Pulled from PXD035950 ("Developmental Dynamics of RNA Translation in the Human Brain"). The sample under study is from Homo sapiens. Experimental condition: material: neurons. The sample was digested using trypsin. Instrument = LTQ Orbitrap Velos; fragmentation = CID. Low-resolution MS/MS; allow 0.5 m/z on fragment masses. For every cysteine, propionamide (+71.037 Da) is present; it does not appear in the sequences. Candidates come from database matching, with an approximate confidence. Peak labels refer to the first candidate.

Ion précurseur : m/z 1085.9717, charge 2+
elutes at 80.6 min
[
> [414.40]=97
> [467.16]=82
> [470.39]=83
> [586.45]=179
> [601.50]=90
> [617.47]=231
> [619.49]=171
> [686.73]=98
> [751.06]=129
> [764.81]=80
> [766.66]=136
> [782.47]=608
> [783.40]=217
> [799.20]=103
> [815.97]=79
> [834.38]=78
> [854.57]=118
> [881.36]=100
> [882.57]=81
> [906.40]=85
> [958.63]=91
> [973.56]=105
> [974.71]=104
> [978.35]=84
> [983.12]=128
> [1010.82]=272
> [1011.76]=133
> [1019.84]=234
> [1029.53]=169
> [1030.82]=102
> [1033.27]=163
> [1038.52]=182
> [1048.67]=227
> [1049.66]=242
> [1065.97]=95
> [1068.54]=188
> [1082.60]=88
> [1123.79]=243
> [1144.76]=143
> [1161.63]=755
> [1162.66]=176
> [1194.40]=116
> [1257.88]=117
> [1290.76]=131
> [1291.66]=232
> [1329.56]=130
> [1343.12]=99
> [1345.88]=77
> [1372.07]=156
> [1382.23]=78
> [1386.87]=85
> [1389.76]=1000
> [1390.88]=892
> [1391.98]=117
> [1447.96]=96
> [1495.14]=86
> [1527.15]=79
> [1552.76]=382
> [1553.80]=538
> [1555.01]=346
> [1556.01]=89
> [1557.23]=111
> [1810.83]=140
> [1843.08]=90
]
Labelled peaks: y6 at 619.49, y7 at 782.47, y8 at 881.36, y9 at 1010.82, y10 at 1123.79, b7 at 834.38, b9 at 1048.67, b10 at 1161.63, b11 at 1290.76, b12 at 1389.76, b13 at 1552.76, y6-H2O at 601.50, y7 isotope at 783.40, y9 isotope at 1011.76, b10 isotope at 1162.66, b12 isotope at 1390.88
Assignment: ELGM[Oxidation]EEEDVIEVYQEQTGG
Reliability: 90%
PTMs: oxidation on M4
Chemical formula: C90H139N21O39S
Theoretical neutral mass: 2169.9260 Da
Cleavages seen: 6 of 18
Organism: Homo sapiens
Precursor neutral mass: 2169.929 Da
Termini: one end was not made by the enzyme
Order not fixed by the main ion series: E1-E7, D8-V9, Q14-G19